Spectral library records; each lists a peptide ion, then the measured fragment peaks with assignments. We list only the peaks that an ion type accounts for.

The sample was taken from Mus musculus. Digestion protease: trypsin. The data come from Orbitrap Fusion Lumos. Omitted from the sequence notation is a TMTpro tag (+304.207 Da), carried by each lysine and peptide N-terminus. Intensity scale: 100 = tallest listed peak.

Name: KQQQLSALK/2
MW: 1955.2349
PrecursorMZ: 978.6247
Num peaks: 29
305.215 42 intact tag
451.322 100 y1
561.350 14 b4^2+
564.407 39 y2
635.443 22 y3
661.411 10 b6^2+
709.525 20 a1
722.476 40 y4
737.520 76 b1
835.560 17 y5
837.580 9 a2
865.582 29 b2
963.620 12 y6
993.640 38 b3
1073.666 8 y7-H2O
1074.648 15 y7-NH3
1091.681 11 y7
1093.697 12 a4
1121.699 71 b4
1206.793 16 a5
1219.736 18 y8
1234.782 47 b5
1293.820 10 a6
1304.790 10 b6-NH3
1321.818 39 b6
1364.848 13 a7
1374.844 14 b7-H2O
1392.854 40 b7
1505.942 38 b8
Probability correct: 0.99

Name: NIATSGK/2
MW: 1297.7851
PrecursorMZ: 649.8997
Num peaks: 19
305.214 45 intact tag
391.262 15 a1
419.256 100 b1
451.319 29 y1
504.345 31 a2
508.340 45 y2
532.340 76 b2
575.381 9 a3
595.371 58 y3
603.378 68 b3
676.430 8 a4
696.419 59 y4
704.424 43 b4
763.464 6 a5
767.455 73 y5
773.446 8 b5-H2O
791.455 16 b5
848.478 12 b6
880.538 28 y6
Probability correct: 0.99

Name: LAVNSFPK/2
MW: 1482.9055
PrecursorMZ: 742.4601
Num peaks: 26
120.080 6 imm(F)
285.154 3 AVN internal
305.214 31 intact tag
390.303 20 a1
418.298 49 b1
451.319 44 y1
461.341 4 a2
489.335 37 b2
548.372 100 y2
560.409 5 a3
588.404 25 b3
674.454 2 a4
678.419 3 y3-NH3
695.440 12 y3
702.447 21 b4
733.452 4 precursor-H2O^2+
761.483 5 a5
771.467 7 b5-H2O
782.472 11 y4
789.479 23 b5
896.515 11 y5
908.552 11 a6
918.537 11 b6-H2O
936.545 21 b6
1049.598 2 y7-NH3
1066.619 8 y7
Probability correct: 0.99

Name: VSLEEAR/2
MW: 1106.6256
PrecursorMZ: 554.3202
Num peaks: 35
112.087 3 imm(R-NH3)
157.108 2 y1-H2O
158.092 13 y1-NH3
173.128 1 SL-CO internal
175.119 41 y1
201.123 3 SL internal
229.129 14 y2-NH3
241.081 3 EE-H2O internal
243.134 1 LE internal
246.156 100 y2
259.092 4 EE internal
305.214 10 intact tag
312.120 1 EEA-H2O internal
330.129 2 EEA internal
330.166 3 SLE internal
357.188 2 y3-H2O
375.199 25 y3
376.288 9 a1
404.283 26 b1
459.208 4 SLEE internal
473.304 4 b2-H2O
487.214 2 y4-NH3
491.315 19 b2
504.241 4 y4
576.404 3 a3
586.388 4 b3-H2O
604.399 22 b3
617.325 5 y5
687.333 3 y6-NH3
704.357 20 y6
705.446 5 a4
733.441 41 b4
834.489 8 a5
844.477 1 b5-H2O
862.483 50 b5
Probability correct: 0.99